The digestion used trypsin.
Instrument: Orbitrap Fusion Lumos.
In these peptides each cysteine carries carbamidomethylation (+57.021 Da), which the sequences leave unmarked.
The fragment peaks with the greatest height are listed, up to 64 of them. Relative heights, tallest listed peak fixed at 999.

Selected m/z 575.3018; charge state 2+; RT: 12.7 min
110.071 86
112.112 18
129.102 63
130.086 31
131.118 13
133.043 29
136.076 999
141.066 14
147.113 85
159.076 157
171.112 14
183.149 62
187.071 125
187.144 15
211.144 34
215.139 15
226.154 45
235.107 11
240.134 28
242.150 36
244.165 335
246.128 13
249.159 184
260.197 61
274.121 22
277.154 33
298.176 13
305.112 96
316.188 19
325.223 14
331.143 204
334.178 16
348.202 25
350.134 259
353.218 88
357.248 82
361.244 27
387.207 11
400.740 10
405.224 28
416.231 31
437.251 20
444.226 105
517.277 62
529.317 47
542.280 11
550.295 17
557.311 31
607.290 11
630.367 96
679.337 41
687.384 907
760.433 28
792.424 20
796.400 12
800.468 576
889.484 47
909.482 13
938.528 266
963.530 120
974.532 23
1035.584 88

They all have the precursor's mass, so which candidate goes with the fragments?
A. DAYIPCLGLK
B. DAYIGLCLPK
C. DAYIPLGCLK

Choose B, DAYIGLCLPK. Counting the matched b and y ions gives 8 for A, 11 for B and 8 for C.

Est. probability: 99%
Ion assignments: [(129.102, "y1-H2O+"), (130.086, "y1-NH3+"), (133.043, "C(cam) immonium"), (136.076, "Y immonium"), (147.113, "y1+"), (159.076, "a2+"), (171.112, "IG internal"), (183.149, "LP-CO internal"), (187.071, "b2+"), (211.144, "LP internal"), (226.154, "y2-H2O+"), (235.107, "AY internal"), (244.165, "y2+"), (246.128, "LC-CO internal"), (249.159, "YI-CO internal"), (274.121, "LC internal"), (277.154, "YI internal"), (331.143, "GLC internal"), (334.178, "YIG internal"), (350.134, "b3+"), (357.248, "y3+"), (387.207, "LCL internal"), (400.740, "y7++"), (444.226, "IGLC internal"), (517.277, "y4+"), (630.367, "y5+"), (687.384, "y6+"), (800.468, "y7+"), (963.530, "y8+")]